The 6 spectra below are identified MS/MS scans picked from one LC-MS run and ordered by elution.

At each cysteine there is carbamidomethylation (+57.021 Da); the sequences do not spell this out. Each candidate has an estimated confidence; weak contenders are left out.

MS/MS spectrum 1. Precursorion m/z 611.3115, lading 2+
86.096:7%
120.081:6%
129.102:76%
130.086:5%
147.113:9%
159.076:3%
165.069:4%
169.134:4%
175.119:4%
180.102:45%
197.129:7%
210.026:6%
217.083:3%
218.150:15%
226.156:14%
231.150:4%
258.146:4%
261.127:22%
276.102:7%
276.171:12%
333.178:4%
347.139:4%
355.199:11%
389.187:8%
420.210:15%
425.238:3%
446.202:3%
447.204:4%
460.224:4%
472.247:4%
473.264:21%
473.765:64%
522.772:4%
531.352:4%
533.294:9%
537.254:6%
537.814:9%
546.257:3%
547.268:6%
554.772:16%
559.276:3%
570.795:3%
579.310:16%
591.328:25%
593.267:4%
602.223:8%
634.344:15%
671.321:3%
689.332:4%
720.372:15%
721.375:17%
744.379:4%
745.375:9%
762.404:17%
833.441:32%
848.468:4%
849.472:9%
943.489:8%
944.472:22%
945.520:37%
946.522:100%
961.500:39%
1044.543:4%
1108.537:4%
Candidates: {"IM(ox)QAQTLSDAK": "almost certain"}
Peak annotations:
86.096:7% "L/I immonium"
120.081:6% "?"
129.102:76% "y1-H2O"
130.086:5% "y1-NH3"
147.113:9% "y1"
159.076:3% "?"
165.069:4% "?"
169.134:4% "?"
175.119:4% "?"
180.102:45% "?"
197.129:7% "b2-CH4SO"
210.026:6% "?"
217.083:3% "?"
218.150:15% "y2"
226.156:14% "?"
231.150:4% "?"
258.146:4% "y5-H2O++"
261.127:22% "b2"
276.102:7% "?"
276.171:12% "?"
333.178:4% "y3"
347.139:4% "internal-M(ox)QA"
355.199:11% "?"
389.187:8% "b3"
420.210:15% "y4"
425.238:3% "?"
446.202:3% "?"
447.204:4% "?"
460.224:4% "b4"
472.247:4% "y9-H2O++"
473.264:21% "?"
473.765:64% "?"
522.772:4% "y10-CH4SO++"
531.352:4% "?"
533.294:9% "y5"
537.254:6% "?"
537.814:9% "?"
546.257:3% "y10-NH3++"
547.268:6% "?"
554.772:16% "y10++"
559.276:3% "?"
570.795:3% "?"
579.310:16% "parent-CH4SO++"
591.328:25% "?"
593.267:4% "?"
602.223:8% "?"
634.344:15% "y6"
671.321:3% "b6-H2O"
689.332:4% "b6"
720.372:15% "?"
721.375:17% "?"
744.379:4% "?"
745.375:9% "y7-NH3"
762.404:17% "y7"
833.441:32% "y8"
848.468:4% "?"
849.472:9% "?"
943.489:8% "y9-H2O"
944.472:22% "y9-NH3"
945.520:37% "?"
946.522:100% "?"
961.500:39% "y9"
1044.543:4% "y10-CH4SO"
1108.537:4% "y10"

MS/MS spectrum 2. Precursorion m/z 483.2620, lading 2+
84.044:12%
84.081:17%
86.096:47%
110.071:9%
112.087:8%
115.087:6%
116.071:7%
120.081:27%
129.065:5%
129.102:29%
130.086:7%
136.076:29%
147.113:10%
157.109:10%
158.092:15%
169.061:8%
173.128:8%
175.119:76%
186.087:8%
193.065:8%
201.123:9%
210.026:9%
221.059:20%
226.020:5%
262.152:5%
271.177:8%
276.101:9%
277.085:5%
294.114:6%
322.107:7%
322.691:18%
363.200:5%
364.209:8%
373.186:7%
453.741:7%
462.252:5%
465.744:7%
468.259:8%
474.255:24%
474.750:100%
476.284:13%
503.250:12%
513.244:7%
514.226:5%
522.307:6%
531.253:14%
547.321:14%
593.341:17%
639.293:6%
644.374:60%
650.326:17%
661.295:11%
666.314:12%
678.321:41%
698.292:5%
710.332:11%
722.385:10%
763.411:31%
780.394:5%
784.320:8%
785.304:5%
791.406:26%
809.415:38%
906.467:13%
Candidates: {"RSEASFLR": "almost certain"}
Peak annotations:
84.044:12% "E-H2O immonium"
84.081:17% "?"
86.096:47% "L/I immonium"
110.071:9% "?"
112.087:8% "R-NH3 immonium"
115.087:6% "?"
116.071:7% "?"
120.081:27% "F immonium"
129.065:5% "?"
129.102:29% "?"
130.086:7% "?"
136.076:29% "?"
147.113:10% "?"
157.109:10% "y1-H2O"
158.092:15% "y1-NH3"
169.061:8% "?"
173.128:8% "?"
175.119:76% "y1"
186.087:8% "?"
193.065:8% "?"
201.123:9% "?"
210.026:9% "?"
221.059:20% "?"
226.020:5% "?"
262.152:5% "?"
271.177:8% "y2-NH3"
276.101:9% "?"
277.085:5% "?"
294.114:6% "?"
322.107:7% "?"
322.691:18% "?"
363.200:5% "?"
364.209:8% "?"
373.186:7% "b3"
453.741:7% "?"
462.252:5% "?"
465.744:7% "?"
468.259:8% "?"
474.255:24% "parent-H2O++"
474.750:100% "parent-NH3++"
476.284:13% "?"
503.250:12% "?"
513.244:7% "b5-H2O"
514.226:5% "b5-NH3"
522.307:6% "y4"
531.253:14% "b5"
547.321:14% "?"
593.341:17% "y5"
639.293:6% "?"
644.374:60% "?"
650.326:17% "a6"
661.295:11% "b6-NH3"
666.314:12% "?"
678.321:41% "b6"
698.292:5% "?"
710.332:11% "?"
722.385:10% "y6"
763.411:31% "a7"
780.394:5% "?"
784.320:8% "?"
785.304:5% "?"
791.406:26% "b7"
809.415:38% "y7"
906.467:13% "?"

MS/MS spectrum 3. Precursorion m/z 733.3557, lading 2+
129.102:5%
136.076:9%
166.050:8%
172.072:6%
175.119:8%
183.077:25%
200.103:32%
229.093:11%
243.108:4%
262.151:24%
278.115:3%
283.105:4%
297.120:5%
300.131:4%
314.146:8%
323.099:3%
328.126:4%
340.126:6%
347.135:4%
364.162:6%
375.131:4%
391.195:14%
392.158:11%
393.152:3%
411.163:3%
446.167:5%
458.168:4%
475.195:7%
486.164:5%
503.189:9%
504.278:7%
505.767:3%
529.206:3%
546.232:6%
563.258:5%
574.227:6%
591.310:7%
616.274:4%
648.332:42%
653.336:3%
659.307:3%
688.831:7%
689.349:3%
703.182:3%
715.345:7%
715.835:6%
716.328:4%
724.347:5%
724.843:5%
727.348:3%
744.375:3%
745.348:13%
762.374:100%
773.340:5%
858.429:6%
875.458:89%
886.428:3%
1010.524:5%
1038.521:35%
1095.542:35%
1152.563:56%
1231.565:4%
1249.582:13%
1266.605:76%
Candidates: {"AQNGGYINGSIESR": "almost certain"}
Peak annotations:
129.102:5% "?"
136.076:9% "Y immonium"
166.050:8% "?"
172.072:6% "internal-NG"
175.119:8% "y1"
183.077:25% "b2-NH3"
200.103:32% "b2"
229.093:11% "internal-NGG"
243.108:4% "internal-QN"
262.151:24% "y2"
278.115:3% "internal-GGY"
283.105:4% "?"
297.120:5% "b3-NH3"
300.131:4% "internal-QNG"
314.146:8% "b3"
323.099:3% "?"
328.126:4% "?"
340.126:6% "?"
347.135:4% "?"
364.162:6% "?"
375.131:4% "?"
391.195:14% "y3"
392.158:11% "internal-NGGY"
393.152:3% "?"
411.163:3% "b5-NH3"
446.167:5% "?"
458.168:4% "?"
475.195:7% "?"
486.164:5% "?"
503.189:9% "?"
504.278:7% "y4"
505.767:3% "?"
529.206:3% "?"
546.232:6% "?"
563.258:5% "?"
574.227:6% "b6-NH3"
591.310:7% "y5"
616.274:4% "?"
648.332:42% "y6"
653.336:3% "?"
659.307:3% "?"
688.831:7% "y13-H2O++"
689.349:3% "?"
703.182:3% "?"
715.345:7% "?"
715.835:6% "?"
716.328:4% "?"
724.347:5% "parent-H2O++"
724.843:5% "parent-NH3++"
727.348:3% "?"
744.375:3% "?"
745.348:13% "y7-NH3"
762.374:100% "y7"
773.340:5% "?"
858.429:6% "y8-NH3"
875.458:89% "y8"
886.428:3% "?"
1010.524:5% "?"
1038.521:35% "y9"
1095.542:35% "y10"
1152.563:56% "y11"
1231.565:4% "?"
1249.582:13% "y12-NH3"
1266.605:76% "y12"

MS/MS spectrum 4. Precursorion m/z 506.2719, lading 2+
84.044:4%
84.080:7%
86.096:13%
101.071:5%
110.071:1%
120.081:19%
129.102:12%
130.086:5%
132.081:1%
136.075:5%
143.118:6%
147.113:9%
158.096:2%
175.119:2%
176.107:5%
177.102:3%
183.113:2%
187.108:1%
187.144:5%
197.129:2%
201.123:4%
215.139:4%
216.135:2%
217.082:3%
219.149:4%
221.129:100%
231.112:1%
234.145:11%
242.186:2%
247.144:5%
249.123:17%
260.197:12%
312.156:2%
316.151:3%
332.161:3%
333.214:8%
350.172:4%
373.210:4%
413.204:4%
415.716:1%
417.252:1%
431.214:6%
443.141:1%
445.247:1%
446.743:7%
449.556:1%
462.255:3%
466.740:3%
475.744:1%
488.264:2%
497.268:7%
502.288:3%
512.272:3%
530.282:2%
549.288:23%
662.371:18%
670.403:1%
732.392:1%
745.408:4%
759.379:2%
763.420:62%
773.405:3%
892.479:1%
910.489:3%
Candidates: {"TFTLSEVSK": "almost certain"}
Peak annotations:
84.044:4% "E-H2O immonium"
84.080:7% "K-NH3 immonium"
86.096:13% "L/I immonium"
101.071:5% "?"
110.071:1% "?"
120.081:19% "F immonium"
129.102:12% "y1-H2O"
130.086:5% "y1-NH3"
132.081:1% "?"
136.075:5% "?"
143.118:6% "?"
147.113:9% "y1"
158.096:2% "?"
175.119:2% "?"
176.107:5% "?"
177.102:3% "?"
183.113:2% "internal-LS-H2O"
187.108:1% "internal-VS"
187.144:5% "internal-TL-CO"
197.129:2% "internal-TL-H2O"
201.123:4% "internal-LS"
215.139:4% "internal-TL"
216.135:2% "y2-H2O"
217.082:3% "internal-SE"
219.149:4% "?"
221.129:100% "a2"
231.112:1% "b2-H2O"
234.145:11% "y2"
242.186:2% "?"
247.144:5% "?"
249.123:17% "b2"
260.197:12% "?"
312.156:2% "?"
316.151:3% "internal-SEV"
332.161:3% "b3-H2O"
333.214:8% "y3"
350.172:4% "b3"
373.210:4% "y7-H2O++"
413.204:4% "?"
415.716:1% "?"
417.252:1% "?"
431.214:6% "internal-TLSE"
443.141:1% "?"
445.247:1% "b4-H2O"
446.743:7% "y8-H2O++"
449.556:1% "?"
462.255:3% "y4"
466.740:3% "?"
475.744:1% "?"
488.264:2% "?"
497.268:7% "parent-H2O++"
502.288:3% "?"
512.272:3% "?"
530.282:2% "?"
549.288:23% "y5"
662.371:18% "y6"
670.403:1% "?"
732.392:1% "?"
745.408:4% "y7-H2O"
759.379:2% "?"
763.420:62% "y7"
773.405:3% "?"
892.479:1% "y8-H2O"
910.489:3% "y8"

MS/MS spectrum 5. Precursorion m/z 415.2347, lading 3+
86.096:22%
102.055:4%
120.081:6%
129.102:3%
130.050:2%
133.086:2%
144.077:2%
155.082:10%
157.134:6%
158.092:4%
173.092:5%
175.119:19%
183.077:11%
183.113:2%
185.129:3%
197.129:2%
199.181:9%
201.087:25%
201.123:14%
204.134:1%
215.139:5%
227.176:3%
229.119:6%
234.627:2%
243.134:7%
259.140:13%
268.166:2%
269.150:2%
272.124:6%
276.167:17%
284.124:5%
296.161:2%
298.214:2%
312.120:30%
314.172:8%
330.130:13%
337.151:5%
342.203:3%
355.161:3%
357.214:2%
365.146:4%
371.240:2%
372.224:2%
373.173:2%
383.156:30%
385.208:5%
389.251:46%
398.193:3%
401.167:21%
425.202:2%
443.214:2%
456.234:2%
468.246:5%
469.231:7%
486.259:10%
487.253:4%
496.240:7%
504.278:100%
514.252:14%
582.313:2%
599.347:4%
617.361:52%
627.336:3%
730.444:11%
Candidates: {"EAEAILLDITR": "almost certain"}
Peak annotations:
86.096:22% "L/I immonium"
102.055:4% "a1"
120.081:6% "?"
129.102:3% "?"
130.050:2% "?"
133.086:2% "?"
144.077:2% "?"
155.082:10% "?"
157.134:6% "internal-AI-CO"
158.092:4% "y1-NH3"
173.092:5% "a2"
175.119:19% "y1"
183.077:11% "b2-H2O"
183.113:2% "?"
185.129:3% "internal-AI"
197.129:2% "internal-IT-H2O"
199.181:9% "internal-IL-CO"
201.087:25% "b2"
201.123:14% "internal-LD-CO"
204.134:1% "?"
215.139:5% "internal-IT"
227.176:3% "internal-IL"
229.119:6% "internal-LD"
234.627:2% "?"
243.134:7% "?"
259.140:13% "y2-NH3"
268.166:2% "?"
269.150:2% "?"
272.124:6% "internal-AEA"
276.167:17% "y2"
284.124:5% "?"
296.161:2% "internal-EAI-H2O"
298.214:2% "internal-AIL"
312.120:30% "b3-H2O"
314.172:8% "internal-EAI"
330.130:13% "b3"
337.151:5% "?"
342.203:3% "internal-LLD"
355.161:3% "?"
357.214:2% "y6-NH3++"
365.146:4% "?"
371.240:2% "y3-H2O"
372.224:2% "y3-NH3"
373.173:2% "a4"
383.156:30% "b4-H2O"
385.208:5% "internal-AEAI"
389.251:46% "y3"
398.193:3% "?"
401.167:21% "b4"
425.202:2% "?"
443.214:2% "?"
456.234:2% "?"
468.246:5% "?"
469.231:7% "?"
486.259:10% "a5"
487.253:4% "y4-NH3"
496.240:7% "b5-H2O"
504.278:100% "y4"
514.252:14% "b5"
582.313:2% "?"
599.347:4% "y5-H2O"
617.361:52% "y5"
627.336:3% "b6"
730.444:11% "y6"

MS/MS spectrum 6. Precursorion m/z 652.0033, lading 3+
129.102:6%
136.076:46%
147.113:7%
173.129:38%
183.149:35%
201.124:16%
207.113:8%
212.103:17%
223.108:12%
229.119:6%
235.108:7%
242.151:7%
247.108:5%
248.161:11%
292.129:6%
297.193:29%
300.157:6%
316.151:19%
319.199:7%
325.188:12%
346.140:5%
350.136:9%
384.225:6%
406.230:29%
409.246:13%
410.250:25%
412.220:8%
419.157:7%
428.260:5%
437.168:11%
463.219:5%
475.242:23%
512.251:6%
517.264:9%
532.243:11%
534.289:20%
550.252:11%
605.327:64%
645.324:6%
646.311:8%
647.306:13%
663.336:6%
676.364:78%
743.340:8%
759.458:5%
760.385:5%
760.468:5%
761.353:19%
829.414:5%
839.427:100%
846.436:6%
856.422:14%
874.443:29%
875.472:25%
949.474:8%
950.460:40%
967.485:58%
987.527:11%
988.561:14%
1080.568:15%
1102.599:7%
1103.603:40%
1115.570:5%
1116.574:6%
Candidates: {"GGPISYADLIQYAAQSATK": "almost certain"}
Peak annotations:
129.102:6% "y1-H2O"
136.076:46% "Y immonium"
147.113:7% "y1"
173.129:38% "internal-IS-CO"
183.149:35% "?"
201.124:16% "internal-IS"
207.113:8% "internal-YA-CO"
212.103:17% "b3"
223.108:12% "?"
229.119:6% "internal-DL"
235.108:7% "internal-YA"
242.151:7% "internal-IQ"
247.108:5% "?"
248.161:11% "y2"
292.129:6% "internal-QY"
297.193:29% "a4"
300.157:6% "internal-ADL"
316.151:19% "?"
319.199:7% "y3"
325.188:12% "b4"
346.140:5% "?"
350.136:9% "internal-YAD"
384.225:6% "a5"
406.230:29% "y4"
409.246:13% "?"
410.250:25% "?"
412.220:8% "b5"
419.157:7% "?"
428.260:5% "?"
437.168:11% "internal-SYAD"
463.219:5% "internal-YADL"
475.242:23% "y9-H2O++"
512.251:6% "?"
517.264:9% "y5-NH3"
532.243:11% "?"
534.289:20% "y5"
550.252:11% "?"
605.327:64% "y6"
645.324:6% "?"
646.311:8% "?"
647.306:13% "internal-PISYAD"
663.336:6% "?"
676.364:78% "y7"
743.340:8% "b8-H2O"
759.458:5% "?"
760.385:5% "?"
760.468:5% "?"
761.353:19% "b8"
829.414:5% "?"
839.427:100% "y8"
846.436:6% "?"
856.422:14% "b9-H2O"
874.443:29% "?"
875.472:25% "?"
949.474:8% "y9-H2O"
950.460:40% "y9-NH3"
967.485:58% "y9"
987.527:11% "?"
988.561:14% "?"
1080.568:15% "y10"
1102.599:7% "?"
1103.603:40% "?"
1115.570:5% "b11"
1116.574:6% "b11 isotope"

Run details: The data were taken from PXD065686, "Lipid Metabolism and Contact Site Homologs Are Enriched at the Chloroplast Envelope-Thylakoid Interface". The sample was sourced from Lathyrus oleraceus. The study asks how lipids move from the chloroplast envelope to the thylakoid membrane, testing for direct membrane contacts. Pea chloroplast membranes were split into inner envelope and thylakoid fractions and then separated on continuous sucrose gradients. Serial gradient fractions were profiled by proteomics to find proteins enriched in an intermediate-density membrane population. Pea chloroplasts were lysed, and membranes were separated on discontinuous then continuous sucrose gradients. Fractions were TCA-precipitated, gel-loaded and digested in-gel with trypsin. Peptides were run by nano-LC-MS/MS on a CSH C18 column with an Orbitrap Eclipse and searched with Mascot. The sample: material: chloroplast membrane fraction; extract: sucrose gradient membrane fraction, in-gel tryptic digest. Proteins were digested with trypsin. Tandem mass spectra were obtained on Orbitrap Eclipse.